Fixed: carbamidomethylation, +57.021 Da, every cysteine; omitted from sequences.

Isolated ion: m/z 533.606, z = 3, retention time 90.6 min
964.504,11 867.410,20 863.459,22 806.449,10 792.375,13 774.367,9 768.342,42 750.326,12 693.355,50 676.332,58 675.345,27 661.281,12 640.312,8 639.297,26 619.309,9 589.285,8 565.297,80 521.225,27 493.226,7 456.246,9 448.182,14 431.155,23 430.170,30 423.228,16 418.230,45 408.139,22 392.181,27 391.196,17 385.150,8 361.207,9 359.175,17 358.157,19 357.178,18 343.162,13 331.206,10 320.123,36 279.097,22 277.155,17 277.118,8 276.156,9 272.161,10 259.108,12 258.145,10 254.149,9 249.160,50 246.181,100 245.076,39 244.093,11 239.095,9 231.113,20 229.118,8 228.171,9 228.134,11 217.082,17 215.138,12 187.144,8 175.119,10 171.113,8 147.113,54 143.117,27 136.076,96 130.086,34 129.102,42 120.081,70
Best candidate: LNEVYLVESEFEK (prob. 90%)
Mods: none; Theoretical neutral mass: 1597.7876 Da; From protein: Peptide cleavage/export ABC transporter (IGS65_006450, A0AAX1K0V4); Protein's organism: Streptococcus mutans; Order not fixed by the main ion series: L1-N2, S9-E10
Labelled peaks: Imm-F 120.081, y1-H2O 129.102, y1-NH3 130.086, Imm-Y 136.076, y1 147.113, b2 228.134, y2-H2O 258.145, y2 276.156, NEV internal 343.162, b3 357.178, y3 423.228, b4 456.246, b5 619.309, y5 639.297, y6-H2O 750.326, y6 768.342, y7 867.410
Likely co-fragmented peptide: LYDELTGIQFGDVK (3+), giving y2 246.181, b2 277.155, y3 361.207, b3 392.181, y4 418.230, b4 521.225, y5 565.297, y6 693.355, b7 792.375, y8 863.459

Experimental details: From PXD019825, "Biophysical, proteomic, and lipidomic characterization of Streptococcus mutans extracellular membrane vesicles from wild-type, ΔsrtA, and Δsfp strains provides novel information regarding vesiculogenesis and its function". Sample species: Streptococcus mutans serotype C. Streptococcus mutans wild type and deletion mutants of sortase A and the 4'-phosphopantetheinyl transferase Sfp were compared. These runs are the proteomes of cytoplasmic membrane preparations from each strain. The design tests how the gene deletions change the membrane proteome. Sample details: material: cytoplasmic membrane; medium: Terleckyj defined medium; genotype: srtA deletion. The protease here was trypsin. Source instrument: Q Exactive HF.